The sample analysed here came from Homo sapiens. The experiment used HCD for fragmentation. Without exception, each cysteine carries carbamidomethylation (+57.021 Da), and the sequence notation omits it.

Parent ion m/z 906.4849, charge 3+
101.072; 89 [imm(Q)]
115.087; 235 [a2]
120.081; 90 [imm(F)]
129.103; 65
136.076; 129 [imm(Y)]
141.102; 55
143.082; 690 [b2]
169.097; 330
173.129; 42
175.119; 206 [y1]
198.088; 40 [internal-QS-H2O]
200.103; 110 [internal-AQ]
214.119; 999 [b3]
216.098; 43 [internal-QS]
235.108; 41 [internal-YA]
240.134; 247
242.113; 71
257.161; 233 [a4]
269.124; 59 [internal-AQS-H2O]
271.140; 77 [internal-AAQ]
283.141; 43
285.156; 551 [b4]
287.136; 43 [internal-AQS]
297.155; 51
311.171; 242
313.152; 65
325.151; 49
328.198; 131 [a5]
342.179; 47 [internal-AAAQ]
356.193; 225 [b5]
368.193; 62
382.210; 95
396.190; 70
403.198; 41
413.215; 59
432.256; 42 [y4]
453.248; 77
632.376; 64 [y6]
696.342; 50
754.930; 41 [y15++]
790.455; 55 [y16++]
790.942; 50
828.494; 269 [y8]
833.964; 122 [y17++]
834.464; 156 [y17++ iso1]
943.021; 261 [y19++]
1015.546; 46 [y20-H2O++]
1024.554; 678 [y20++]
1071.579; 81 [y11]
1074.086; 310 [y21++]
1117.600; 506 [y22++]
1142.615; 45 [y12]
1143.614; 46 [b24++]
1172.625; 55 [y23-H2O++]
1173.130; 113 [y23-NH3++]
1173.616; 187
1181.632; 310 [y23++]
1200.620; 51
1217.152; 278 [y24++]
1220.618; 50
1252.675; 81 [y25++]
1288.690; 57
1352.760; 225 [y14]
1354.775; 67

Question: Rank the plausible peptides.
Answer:
1. AAAAAQSVYAFSARPLAGGEPVSLGSLR (99%)

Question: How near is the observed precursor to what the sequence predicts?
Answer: Theoretical m/z 906.4838; mass error +1.2 ppm.

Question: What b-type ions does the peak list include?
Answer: b2, b3, b4, b5 and b24.

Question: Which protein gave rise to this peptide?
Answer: Glutathione peroxidase 1 (GPX1, P07203), residues 9 to 36.

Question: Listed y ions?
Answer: y1, y4, y6, y8, y11, y12, y14, y15, y16, y17, y19, y20, y21, y22, y23, y24 and y25.